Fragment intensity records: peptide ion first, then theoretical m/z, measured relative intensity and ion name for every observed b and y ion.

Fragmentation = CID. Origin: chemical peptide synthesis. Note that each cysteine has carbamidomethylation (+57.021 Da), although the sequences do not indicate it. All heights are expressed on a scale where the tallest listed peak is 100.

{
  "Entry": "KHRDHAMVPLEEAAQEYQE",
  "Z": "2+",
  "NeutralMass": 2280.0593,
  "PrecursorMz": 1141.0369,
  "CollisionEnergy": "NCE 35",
  "ions": [[422.262, 3, "b3"], [439.182, 2, "y3"], [536.777, 1, "b9^2"], [537.289, 16, "b4"], [568.225, 1, "y4"], [593.319, 1, "b10^2"], [674.348, 6, "b5"], [696.284, 3, "y5"], [722.362, 2, "b12^2"], [745.385, 6, "b6"], [757.880, 1, "b13^2"], [767.321, 4, "y6"], [793.399, 3, "b14^2"], [838.358, 4, "y7"], [857.428, 13, "b15^2"], [872.896, 2, "y15^2"], [876.426, 19, "b7"], [921.949, 29, "b16^2"], [930.409, 4, "y16^2"], [967.400, 5, "y8"], [975.494, 100, "b8"], [1003.481, 19, "b17^2"], [1008.460, 6, "y17^2"], [1067.510, 53, "b18^2"], [1072.547, 2, "b9"], [1076.990, 63, "y18^2"], [1096.443, 2, "y9"], [1185.631, 7, "b10"], [1209.527, 1, "y10"], [1306.580, 50, "y11"], [1314.674, 16, "b11"], [1405.648, 6, "y12"], [1443.716, 12, "b12"], [1514.753, 8, "b13"], [1536.689, 1, "y13"], [1585.790, 8, "b14"], [1607.726, 1, "y14"], [1713.849, 3, "b15"], [1744.785, 15, "y15"], [1842.892, 2, "b16"], [1859.812, 2, "y16"]]
}

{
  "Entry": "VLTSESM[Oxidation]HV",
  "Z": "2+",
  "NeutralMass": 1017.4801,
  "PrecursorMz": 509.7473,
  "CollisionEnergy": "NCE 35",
  "ions": [[213.160, 28, "b2"], [245.110, 1, "y4^2"], [255.145, 2, "y2"], [314.207, 11, "b3"], [353.147, 1, "y6^2"], [401.239, 2, "b4"], [402.181, 3, "y3"], [403.671, 37, "y7^2"], [451.208, 8, "b8^2"], [460.213, 8, "y8^2"], [489.213, 14, "y4"], [530.282, 5, "b5"], [617.314, 1, "b6"], [618.255, 8, "y5"], [705.287, 21, "y6"], [764.349, 1, "b7"], [806.335, 100, "y7"], [901.408, 1, "b8"], [919.419, 2, "y8"]]
}

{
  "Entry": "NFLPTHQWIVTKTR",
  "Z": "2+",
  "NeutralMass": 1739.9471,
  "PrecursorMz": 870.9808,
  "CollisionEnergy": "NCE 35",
  "ions": [[262.119, 2, "b2"], [276.167, 1, "y2"], [375.203, 12, "b3"], [404.262, 2, "y3"], [452.274, 1, "y7^2"], [472.255, 1, "b4"], [505.309, 9, "y4"], [516.303, 2, "y8^2"], [569.296, 1, "b9^2"], [573.303, 1, "b5"], [584.833, 11, "y9^2"], [604.378, 11, "y5"], [635.357, 3, "y10^2"], [669.354, 2, "b11^2"], [683.883, 100, "y11^2"], [710.362, 4, "b6"], [717.462, 8, "y6"], [733.401, 1, "b12^2"], [740.425, 36, "y12^2"], [813.959, 11, "y13^2"], [838.421, 35, "b7"], [903.541, 17, "y7"], [1024.500, 3, "b8"], [1031.600, 16, "y8"], [1137.584, 6, "b9"], [1168.659, 9, "y9"], [1236.652, 5, "b10"], [1269.706, 5, "y10"], [1337.700, 1, "b11"], [1366.759, 64, "y11"], [1465.795, 2, "b12"], [1479.843, 3, "y12"], [1566.843, 1, "b13"]]
}

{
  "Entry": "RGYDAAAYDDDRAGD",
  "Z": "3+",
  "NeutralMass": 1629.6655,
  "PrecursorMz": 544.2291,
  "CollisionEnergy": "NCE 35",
  "ions": [[189.100, 1, "b3^2"], [191.066, 5, "y2"], [214.130, 2, "b2"], [262.103, 18, "y3"], [267.119, 1, "y5^2"], [282.132, 1, "b5^2"], [317.651, 6, "b6^2"], [324.633, 4, "y6^2"], [353.169, 25, "b7^2"], [377.193, 5, "b3"], [382.146, 20, "y7^2"], [418.204, 3, "y4"], [434.701, 62, "b8^2"], [463.678, 86, "y8^2"], [492.215, 33, "b9^2"], [492.220, 33, "b4"], [499.197, 41, "y9^2"], [533.231, 20, "y5"], [534.715, 37, "y10^2"], [549.728, 2, "b10^2"], [563.257, 7, "b5"], [570.234, 1, "y11^2"], [607.241, 4, "b11^2"], [627.747, 5, "y12^2"], [634.294, 35, "b6"], [648.258, 48, "y6"], [685.292, 77, "b12^2"], [705.331, 100, "b7"], [709.279, 1, "y13^2"], [720.811, 41, "b13^2"], [737.789, 1, "y14^2"], [749.321, 29, "b14^2"], [763.285, 66, "y7"], [868.395, 9, "b8"], [926.349, 17, "y8"], [983.422, 2, "b9"], [997.386, 2, "y9"], [1098.449, 1, "b10"]]
}

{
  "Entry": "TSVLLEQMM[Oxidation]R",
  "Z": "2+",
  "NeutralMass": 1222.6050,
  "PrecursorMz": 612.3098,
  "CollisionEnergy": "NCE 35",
  "ions": [[175.119, 5, "y1"], [189.087, 2, "b2"], [288.155, 16, "b3"], [322.154, 16, "y2"], [355.652, 2, "y5^2"], [401.239, 19, "b4"], [412.194, 4, "y6^2"], [453.195, 23, "y3"], [468.736, 8, "y7^2"], [514.324, 29, "b5"], [518.270, 41, "y8^2"], [561.786, 6, "y9^2"], [581.253, 100, "y4"], [643.366, 12, "b6"], [710.296, 99, "y5"], [771.425, 11, "b7"], [823.380, 67, "y6"], [902.465, 12, "b8"], [936.464, 41, "y7"], [1035.533, 8, "y8"], [1049.501, 23, "b9"]]
}